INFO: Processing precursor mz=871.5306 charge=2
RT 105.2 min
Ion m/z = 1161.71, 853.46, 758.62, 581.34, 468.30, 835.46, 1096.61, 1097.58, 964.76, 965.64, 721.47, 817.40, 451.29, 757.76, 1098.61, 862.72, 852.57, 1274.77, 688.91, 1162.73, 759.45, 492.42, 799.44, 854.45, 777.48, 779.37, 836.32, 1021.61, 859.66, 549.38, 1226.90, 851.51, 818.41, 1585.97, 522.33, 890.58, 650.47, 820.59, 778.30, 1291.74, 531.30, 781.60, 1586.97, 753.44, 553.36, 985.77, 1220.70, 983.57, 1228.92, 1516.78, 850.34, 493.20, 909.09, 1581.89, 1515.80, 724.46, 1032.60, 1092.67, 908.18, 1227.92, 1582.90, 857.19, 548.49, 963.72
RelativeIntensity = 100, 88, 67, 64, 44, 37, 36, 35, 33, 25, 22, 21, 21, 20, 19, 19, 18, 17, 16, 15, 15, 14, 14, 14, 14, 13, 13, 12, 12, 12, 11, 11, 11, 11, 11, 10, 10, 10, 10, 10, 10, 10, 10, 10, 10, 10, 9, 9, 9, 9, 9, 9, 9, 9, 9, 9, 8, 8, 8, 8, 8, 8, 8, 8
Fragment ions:
m/z 1161.71: y8
m/z 581.34: b2
m/z 468.30: b1
m/z 835.46: y5-NH3
m/z 965.64: y6
m/z 721.47: y4
m/z 451.29: y1
m/z 862.72: precursor-H2O²⁺
m/z 852.57: y5
m/z 1274.77: y9
m/z 1162.73: y8+i
m/z 777.48: b4
m/z 836.32: y5-NH3+i
m/z 1021.61: b6
m/z 522.33: y2
m/z 890.58: b5
m/z 650.47: y3 or a3
m/z 1291.74: b9
m/z 553.36: a2
m/z 1220.70: b8
m/z 1092.67: b7
Sequences that fit: {"(tmtpro)-YIPVLMAQAK(tmtpro)": "99%"}
Mods: a TMTpro tag on the N-terminus and a TMTpro tag on K10; Molecular formula: C69[13C]14H138N14[15N]4O19S; Calculated monoisotopic mass: 1741.0457 Da; Explained intensity: 42%; Cleavages seen: 8 of 9; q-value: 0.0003; Observed mass: 1741.047 Da; Residues whose order the peaks leave open: P3-V4

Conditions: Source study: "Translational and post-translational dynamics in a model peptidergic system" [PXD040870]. The biological material was derived from Rattus norvegicus. The sample: strain: Sprague Dawley; material: supraoptic nucleus (neuronal cell bodies); group: treatments mixed within TMT plex: control and 48 h water deprivation; fraction: 12. The protease used was trypsin. The instrument in this experiment was Orbitrap Fusion Lumos; ions were fragmented by CID. The fragment scans are low resolution (about ±0.5 m/z).